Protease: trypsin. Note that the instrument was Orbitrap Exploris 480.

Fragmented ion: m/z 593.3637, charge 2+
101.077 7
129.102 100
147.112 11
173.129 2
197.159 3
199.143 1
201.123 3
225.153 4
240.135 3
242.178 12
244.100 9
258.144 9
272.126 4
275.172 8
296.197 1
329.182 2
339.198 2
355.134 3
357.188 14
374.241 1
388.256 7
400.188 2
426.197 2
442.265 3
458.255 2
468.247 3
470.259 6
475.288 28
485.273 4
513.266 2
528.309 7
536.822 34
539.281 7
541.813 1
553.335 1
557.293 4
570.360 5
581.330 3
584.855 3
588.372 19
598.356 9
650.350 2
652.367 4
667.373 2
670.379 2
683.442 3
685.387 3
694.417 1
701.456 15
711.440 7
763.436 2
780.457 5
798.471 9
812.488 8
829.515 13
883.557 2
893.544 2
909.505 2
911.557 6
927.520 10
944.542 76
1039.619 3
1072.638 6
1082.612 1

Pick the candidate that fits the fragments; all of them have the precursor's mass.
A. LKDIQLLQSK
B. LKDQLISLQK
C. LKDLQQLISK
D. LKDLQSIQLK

The peptide is LKDQLISLQK (B).

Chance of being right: 0.99
Peaks accounted for:
147.112,y1 +K
275.172,y2 +Q
388.256,y3 +L
475.288,y4 +S
588.372,y5 +I
701.456,y6 +L
829.515,y7 +Q
944.542,y8 +D
1072.638,y9 +K
536.822,y9++
485.273,b4
598.356,b5 +L
711.440,b6 +I
798.471,b7 +S
911.557,b8 +L
1039.619,b9 +Q
129.102,y1-H2O
258.144,y2-NH3
570.360,y5-H2O
683.442,y6-H2O
812.488,y7-NH3
927.520,y8-NH3
528.309,y9-NH3++
468.247,b4-NH3
581.330,b5-NH3
694.417,b6-NH3
780.457,b7-H2O
893.544,b8-H2O
883.557,a8
584.855,precursor-NH3++
173.129,internal IS-CO
201.123,internal IS
329.182,internal SLQ
442.265,internal QLIS
470.259,internal DQLI